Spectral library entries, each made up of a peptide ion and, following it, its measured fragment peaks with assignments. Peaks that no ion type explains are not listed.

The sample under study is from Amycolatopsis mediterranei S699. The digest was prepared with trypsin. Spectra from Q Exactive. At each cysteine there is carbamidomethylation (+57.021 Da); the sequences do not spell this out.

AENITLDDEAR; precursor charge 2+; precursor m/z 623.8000
819.384(100) y7
315.129(84) b3
201.086(83) b2
173.092(60) a2
718.335(44) y6
175.119(42) y1
605.253(36) y5
87.056(36) imm(N)
375.197(28) y3
246.156(27) y2
490.225(26) y4
102.055(17) imm(E)
932.465(11) y8
Probability: 0.99

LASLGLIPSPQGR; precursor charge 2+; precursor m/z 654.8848
641.336(100) y6
924.519(32) y9
754.423(17) y7
254.149(11) b3-H2O
173.128(8) internal-SL-CO
272.160(8) b3
555.345(8) b6
537.334(8) b6-H2O
185.128(8) b2
867.501(7) y8
442.264(7) b5
175.119(7) y1
201.123(7) internal-SL
1124.634(4) y11
157.133(4) a2
371.229(3) internal-SLGL
258.144(3) internal-SLG
424.252(3) b5-H2O
1037.620(3) y10
457.253(3) y4
Probability: 0.99